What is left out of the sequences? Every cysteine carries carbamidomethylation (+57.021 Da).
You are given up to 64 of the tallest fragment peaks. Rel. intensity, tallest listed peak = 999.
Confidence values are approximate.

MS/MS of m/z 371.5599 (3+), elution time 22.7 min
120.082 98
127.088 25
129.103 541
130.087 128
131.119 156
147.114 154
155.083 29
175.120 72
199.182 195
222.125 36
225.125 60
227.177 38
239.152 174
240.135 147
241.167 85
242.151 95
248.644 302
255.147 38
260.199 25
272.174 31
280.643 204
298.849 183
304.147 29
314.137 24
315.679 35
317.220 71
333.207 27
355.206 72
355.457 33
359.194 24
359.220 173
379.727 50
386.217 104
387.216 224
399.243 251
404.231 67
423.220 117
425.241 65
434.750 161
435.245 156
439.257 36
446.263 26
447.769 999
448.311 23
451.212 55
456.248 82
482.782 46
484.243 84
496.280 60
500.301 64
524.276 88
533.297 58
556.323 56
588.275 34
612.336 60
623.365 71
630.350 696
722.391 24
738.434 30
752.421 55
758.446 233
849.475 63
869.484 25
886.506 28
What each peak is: y1 at 147.11, y2 at 260.20, y3 at 317.22, y4 at 446.26, y5 at 533.30, y6 at 630.35, y6++ at 315.68, y7 at 758.45, y7++ at 379.73, y8 at 886.51, y9++ at 500.30, b2 at 227.18, y1-H2O at 129.10, y1-NH3 at 130.09, y6-H2O at 612.34, y8-NH3 at 869.48, y8-H2O++ at 434.75, y8-NH3++ at 435.25, a2 at 199.18, int(PSE) at 314.14, int(PSEGI) at 484.24
Hits:
1. ILQKPSEGIK [near certain, 99%]
Modified residues: none; Calculated mass: 1111.6601 Da; Share of listed intensity explained: 38%; Bond coverage: 9 of 9; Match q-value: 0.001; Protein match: BRCA2-interacting transcriptional repressor EMSY (LOC113493186, A0A7E5VEX5); Location: 421-430; Precursor neutral mass: 1111.658 Da; Stretches of unproven order: none

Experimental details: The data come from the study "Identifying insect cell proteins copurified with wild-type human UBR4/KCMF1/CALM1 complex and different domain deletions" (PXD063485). The sample was prepared from Trichoplusia ni. Experimental condition: strain: High Five cells; material: purified recombinant human UBR4/KCMF1/CALM1 complex with copurified insect proteins; extract: HisTrap affinity and size-exclusion purification. Proteins were proteolysed with trypsin. Mass spectrometer: Orbitrap Exploris 480. Fragmentation method: HCD.